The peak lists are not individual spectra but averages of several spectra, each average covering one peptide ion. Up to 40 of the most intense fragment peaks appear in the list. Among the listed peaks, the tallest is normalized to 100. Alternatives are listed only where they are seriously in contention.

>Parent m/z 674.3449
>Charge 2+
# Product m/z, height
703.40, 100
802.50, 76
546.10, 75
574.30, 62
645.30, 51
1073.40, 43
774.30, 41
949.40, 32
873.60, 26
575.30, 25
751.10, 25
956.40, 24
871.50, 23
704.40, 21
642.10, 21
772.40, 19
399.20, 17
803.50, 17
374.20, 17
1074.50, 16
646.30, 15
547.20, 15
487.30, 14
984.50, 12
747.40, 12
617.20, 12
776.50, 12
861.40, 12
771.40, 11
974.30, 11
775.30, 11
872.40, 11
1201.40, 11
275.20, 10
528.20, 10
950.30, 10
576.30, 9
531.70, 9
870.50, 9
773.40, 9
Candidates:
#1 Q[-17.0265]SSLM[+15.9949]VESLVQK, probability 0.99
Modifications: cyclisation to pyroglutamate on Q1 and oxidation on M5
Theoretical neutral mass: 1346.6752 Da
Matched intensity: 75%
Protein match: 5'-methylthioadenosine/S-adenosylhomocysteine nucleosidase (mtnN, P0AF12)
Location: 217-228
Organism: Escherichia coli
Peak labels: 703.40 (y6+) | 802.50 (y7+) | 546.10 (b5+) | 574.30 (y5+) | 645.30 (b6+) | 1073.40 (b10+) | 774.30 (b7+) | 949.40 (y8+) | 956.40 (b9-H2O+) | 704.40 (y6+ isotope) | 399.20 (b4+) | 803.50 (y7+ isotope) | 374.20 (y3+) | 1074.50 (b10+ isotope) | 646.30 (b6+ isotope) | 547.20 (b5+ isotope) | 487.30 (y4+) | 861.40 (b8+) | 974.30 (b9+) | 775.30 (b7+ isotope) | 1201.40 (b11+) | 275.20 (y2+) | 528.20 (b5-H2O+) | 950.30 (y8+ isotope) | 531.70 (y9++)

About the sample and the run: The origin of the sample is Escherichia coli. Method used for fragmentation: CID. Fragment masses are of low resolution, good to about 0.5 m/z.